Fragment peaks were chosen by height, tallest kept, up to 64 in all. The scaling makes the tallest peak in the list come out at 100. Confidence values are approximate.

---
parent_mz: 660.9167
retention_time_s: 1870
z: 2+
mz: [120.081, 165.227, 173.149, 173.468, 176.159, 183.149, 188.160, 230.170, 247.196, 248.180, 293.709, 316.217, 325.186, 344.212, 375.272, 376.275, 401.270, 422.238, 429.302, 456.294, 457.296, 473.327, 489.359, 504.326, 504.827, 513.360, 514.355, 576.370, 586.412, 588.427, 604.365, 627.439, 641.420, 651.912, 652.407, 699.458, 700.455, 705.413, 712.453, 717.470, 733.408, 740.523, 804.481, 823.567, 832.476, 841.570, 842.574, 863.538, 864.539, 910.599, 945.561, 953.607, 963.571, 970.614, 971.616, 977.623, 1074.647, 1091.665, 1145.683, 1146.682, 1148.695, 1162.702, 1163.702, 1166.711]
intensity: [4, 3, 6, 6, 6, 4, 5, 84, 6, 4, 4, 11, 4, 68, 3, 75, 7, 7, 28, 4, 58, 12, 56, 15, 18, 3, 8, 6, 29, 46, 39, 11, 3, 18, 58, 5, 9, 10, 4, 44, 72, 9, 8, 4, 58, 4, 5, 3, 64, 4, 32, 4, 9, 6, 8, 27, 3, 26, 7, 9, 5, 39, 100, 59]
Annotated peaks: y1 +K(+229.16) (376.275), y2 +I (489.359), y3 +V (588.427), y4 +E (717.470), y5 +F (864.539), b2 +(+229.16)-IN (457.296), b3 +F (604.365), b4 +E (733.408), b5 +V (832.476), b6 +I (945.561), y4-H2O (699.458), a2 (429.302), a3 (576.370), a4 (705.413), a5 (804.481), p-H2O²⁺ (651.912), p-NH3²⁺ (652.407), imm. F (120.081), intact tag (230.170)
Peptide: (+229.16)-INFEVIK(+229.16)
Confidence: moderate
Other possibilities: (+229.16)-IFNEVIK(+229.16) (very low)
Observed mass: 1319.819 Da

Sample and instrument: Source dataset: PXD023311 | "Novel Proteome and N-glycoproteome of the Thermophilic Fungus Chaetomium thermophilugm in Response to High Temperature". The sample was obtained from Thermochaetoides thermophila. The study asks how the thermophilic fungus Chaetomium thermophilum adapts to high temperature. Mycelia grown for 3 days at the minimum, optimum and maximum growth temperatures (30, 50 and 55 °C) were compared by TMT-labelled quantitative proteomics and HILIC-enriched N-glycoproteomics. Sample details: strain: CGMCC 3.17990; material: mycelium; medium: CCM medium; time: 3 days growth; temperature: 30, 50 and 55 °C mixed in one TMT set; fraction: 2. Peptides were produced with trypsin as the protease. MS/MS on Q Exactive Plus, fragmentation by HCD.